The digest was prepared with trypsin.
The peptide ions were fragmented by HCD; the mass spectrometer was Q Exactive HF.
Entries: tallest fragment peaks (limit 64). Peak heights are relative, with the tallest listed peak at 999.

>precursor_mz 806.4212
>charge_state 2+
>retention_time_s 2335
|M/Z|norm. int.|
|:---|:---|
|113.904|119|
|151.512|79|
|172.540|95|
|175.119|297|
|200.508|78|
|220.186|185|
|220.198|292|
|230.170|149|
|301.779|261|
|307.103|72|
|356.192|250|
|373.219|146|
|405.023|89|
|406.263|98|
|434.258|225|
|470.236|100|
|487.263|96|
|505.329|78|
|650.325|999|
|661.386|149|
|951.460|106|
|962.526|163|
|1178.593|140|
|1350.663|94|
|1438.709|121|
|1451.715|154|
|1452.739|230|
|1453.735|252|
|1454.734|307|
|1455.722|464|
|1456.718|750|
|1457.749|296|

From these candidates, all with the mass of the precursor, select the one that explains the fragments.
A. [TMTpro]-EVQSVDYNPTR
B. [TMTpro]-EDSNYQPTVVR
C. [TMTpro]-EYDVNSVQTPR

Chosen: A ([TMTpro]-EVQSVDYNPTR).

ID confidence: 99%
Explained peaks: y1 +R 175.119; y3 +PT 373.219; y4 +N 487.263; y5 +Y 650.325; y8 +SVD 951.460; y10 +VQ 1178.593; b1 +[TMTpro]-E 434.258; b3 +VQ 661.386; b6 +SVD 962.526; y3-NH3 356.192; y4-NH3 470.236; a1 406.263; a2 505.329